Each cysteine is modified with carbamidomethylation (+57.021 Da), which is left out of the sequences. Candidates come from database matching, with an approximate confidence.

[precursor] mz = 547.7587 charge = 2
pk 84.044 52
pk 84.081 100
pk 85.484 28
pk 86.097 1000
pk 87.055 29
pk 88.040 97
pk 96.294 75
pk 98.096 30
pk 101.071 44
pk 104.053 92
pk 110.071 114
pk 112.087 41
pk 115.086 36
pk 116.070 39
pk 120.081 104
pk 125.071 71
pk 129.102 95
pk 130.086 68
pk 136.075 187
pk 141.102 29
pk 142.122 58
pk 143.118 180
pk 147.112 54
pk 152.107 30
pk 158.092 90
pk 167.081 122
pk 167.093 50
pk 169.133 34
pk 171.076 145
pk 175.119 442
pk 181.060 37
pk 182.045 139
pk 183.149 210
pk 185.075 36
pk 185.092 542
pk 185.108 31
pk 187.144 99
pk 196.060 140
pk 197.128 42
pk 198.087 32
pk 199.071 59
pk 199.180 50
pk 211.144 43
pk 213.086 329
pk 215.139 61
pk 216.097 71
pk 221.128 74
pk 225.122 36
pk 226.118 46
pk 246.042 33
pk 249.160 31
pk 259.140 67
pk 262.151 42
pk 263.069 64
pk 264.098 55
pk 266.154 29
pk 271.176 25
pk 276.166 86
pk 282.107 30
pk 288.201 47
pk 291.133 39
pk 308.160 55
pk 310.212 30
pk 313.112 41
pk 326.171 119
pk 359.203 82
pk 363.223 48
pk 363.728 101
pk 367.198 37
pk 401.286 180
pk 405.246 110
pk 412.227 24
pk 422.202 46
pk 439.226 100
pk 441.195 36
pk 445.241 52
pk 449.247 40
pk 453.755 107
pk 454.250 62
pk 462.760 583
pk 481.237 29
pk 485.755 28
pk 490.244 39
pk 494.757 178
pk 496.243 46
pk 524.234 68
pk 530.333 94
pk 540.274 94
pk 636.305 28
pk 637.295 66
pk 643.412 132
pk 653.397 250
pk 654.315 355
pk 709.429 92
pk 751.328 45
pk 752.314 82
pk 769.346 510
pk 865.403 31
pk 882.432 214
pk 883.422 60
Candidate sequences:
- DPLDNTYTR (confidence 0.99)
PTMs: none | Elemental formula: C46H71N13O18 | Bond coverage: 8 of 8 | Protein: Periplasmic oligopeptide-binding protein OppA (oppA, P23843) | Residues: 528-536 | Organism: Escherichia coli | Observed mass: 1093.503 Da
Labelled peaks: 86.10 is imm(L/I), 87.06 is imm(N), 88.04 is a1, 112.09 is imm(R-NH3), 136.08 is imm(Y), 158.09 is y1-NH3, 175.12 is y1, 183.15 is internal PL-CO, 185.09 is a2, 198.09 is internal NT-H2O, 211.14 is internal PL, 213.09 is b2, 216.10 is internal NT, 259.14 is y2-NH3, 276.17 is y2, 308.16 is b3-H2O, 326.17 is b3, 422.20 is y3-NH3, 439.23 is y3, 441.20 is b4, 481.24 is y8-H2O^2, 490.24 is y8^2, 540.27 is y4, 636.31 is y5-H2O, 637.30 is y5-NH3, 654.32 is y5, 751.33 is y6-H2O, 752.31 is y6-NH3, 769.35 is y6, 865.40 is y7-NH3, 882.43 is y7

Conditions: The origin of the sample is Escherichia coli. Protease for the digest: trypsin. The spectra come from Q Exactive, and fragmentation was by HCD.